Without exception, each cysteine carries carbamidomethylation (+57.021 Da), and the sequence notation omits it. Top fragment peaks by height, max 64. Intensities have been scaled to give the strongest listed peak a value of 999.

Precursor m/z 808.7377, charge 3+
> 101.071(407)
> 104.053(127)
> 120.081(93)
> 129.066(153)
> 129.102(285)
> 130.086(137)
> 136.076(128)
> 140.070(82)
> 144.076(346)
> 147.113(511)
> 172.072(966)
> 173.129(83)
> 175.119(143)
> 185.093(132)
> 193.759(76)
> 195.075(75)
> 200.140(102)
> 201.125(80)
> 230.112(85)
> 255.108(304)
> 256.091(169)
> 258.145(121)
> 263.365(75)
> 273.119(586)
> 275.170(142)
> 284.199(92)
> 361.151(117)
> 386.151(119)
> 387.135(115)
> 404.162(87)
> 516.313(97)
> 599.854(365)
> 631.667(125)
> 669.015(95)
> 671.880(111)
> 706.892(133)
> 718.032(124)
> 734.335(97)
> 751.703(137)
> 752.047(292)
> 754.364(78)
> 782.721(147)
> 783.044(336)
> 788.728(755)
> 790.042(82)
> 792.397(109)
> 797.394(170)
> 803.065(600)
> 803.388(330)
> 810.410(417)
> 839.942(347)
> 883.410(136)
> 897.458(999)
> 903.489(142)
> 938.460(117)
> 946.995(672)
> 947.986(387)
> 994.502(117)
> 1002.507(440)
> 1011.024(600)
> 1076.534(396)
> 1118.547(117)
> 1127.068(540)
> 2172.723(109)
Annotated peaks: 147.113 (y1) | 275.170 (y2) | 516.313 (y4) | 706.892 (y12++) | 839.942 (y14++) | 897.458 (y15++) | 946.995 (y16++) | 1011.024 (y17++) | 1076.534 (y18++) | 718.032 (y18+++) | 1127.068 (y19++) | 172.072 (b1) | 273.119 (b2) | 404.162 (b3) | 129.102 (y1-H2O) | 130.086 (y1-NH3) | 258.145 (y2-NH3) | 1002.507 (y17-NH3++) | 1118.547 (y19-NH3++) | 255.108 (b2-H2O) | 256.091 (b2-NH3) | 386.151 (b3-H2O) | 387.135 (b3-NH3) | 144.076 (a1) | 803.065 (prec-NH3+++) | 230.112 (int(QT)) | 361.151 (int(TMQ)) | 101.071 (imm(Q)) | 104.053 (imm(M))
Proposed peptide: [Carbamyl]-QTMQVDEHARPQTTLEQLQK
Estimated confidence: firm
Modifications: carbamylation on the N-terminus | Chemical formula: C100H166N32O36S | Calculated mass: 2423.1863 Da | Error: +2.0 ppm

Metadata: Sample species: Homo sapiens. The sample: material: cell line; strain: TOV112DR. Enzymatic digestion was performed using trypsin. Fragmentation by HCD.